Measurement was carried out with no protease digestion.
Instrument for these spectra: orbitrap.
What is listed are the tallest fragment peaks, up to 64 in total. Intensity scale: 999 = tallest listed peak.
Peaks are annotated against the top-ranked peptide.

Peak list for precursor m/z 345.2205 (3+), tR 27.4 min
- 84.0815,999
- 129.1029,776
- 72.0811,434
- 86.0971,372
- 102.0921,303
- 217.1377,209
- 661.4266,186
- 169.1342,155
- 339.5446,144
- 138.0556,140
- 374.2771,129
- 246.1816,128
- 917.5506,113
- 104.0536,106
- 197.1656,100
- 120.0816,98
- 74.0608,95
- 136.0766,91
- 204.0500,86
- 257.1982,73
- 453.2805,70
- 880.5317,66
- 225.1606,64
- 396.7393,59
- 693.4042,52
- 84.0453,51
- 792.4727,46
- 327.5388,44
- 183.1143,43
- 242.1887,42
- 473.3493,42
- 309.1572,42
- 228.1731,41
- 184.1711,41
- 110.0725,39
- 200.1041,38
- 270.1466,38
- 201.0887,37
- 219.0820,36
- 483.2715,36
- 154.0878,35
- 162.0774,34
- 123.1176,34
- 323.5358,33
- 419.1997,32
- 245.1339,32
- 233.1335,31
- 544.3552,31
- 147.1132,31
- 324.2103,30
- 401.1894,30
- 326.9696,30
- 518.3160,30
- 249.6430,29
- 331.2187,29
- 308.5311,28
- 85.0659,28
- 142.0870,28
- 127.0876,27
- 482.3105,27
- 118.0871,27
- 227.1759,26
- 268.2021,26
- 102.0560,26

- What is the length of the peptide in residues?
  Peptide length = 9 residues.

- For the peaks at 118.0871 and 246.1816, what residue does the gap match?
  A residue mass of 128.0950, that of lysine (K), matches the observed gap of 128.0945.

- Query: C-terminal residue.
  The residue is valine (V).

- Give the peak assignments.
  y1 at 118.0871; y2 at 246.1816; y3 at 374.2771; y4 at 473.3493; y6 at 661.4266; y6^2+ at 331.2187; y7 at 792.4727; y7^2+ at 396.7393; y8^2+ at 453.2805; b2 at 242.1887; y2-H2O at 228.1731; b2-NH3 at 225.1606; precursor-NH3^3+ at 339.5446; MSTV internal at 419.1997; imm. V at 72.0811; imm. T at 74.0608; imm. K-NH3 at 84.0815; imm. L/I at 86.0971; imm. M at 104.0536

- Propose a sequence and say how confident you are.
  KIMSTVKKV, high, 99%

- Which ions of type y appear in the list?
  y1, y2, y3, y4, y6, y7 and y8.

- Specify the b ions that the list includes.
  b2.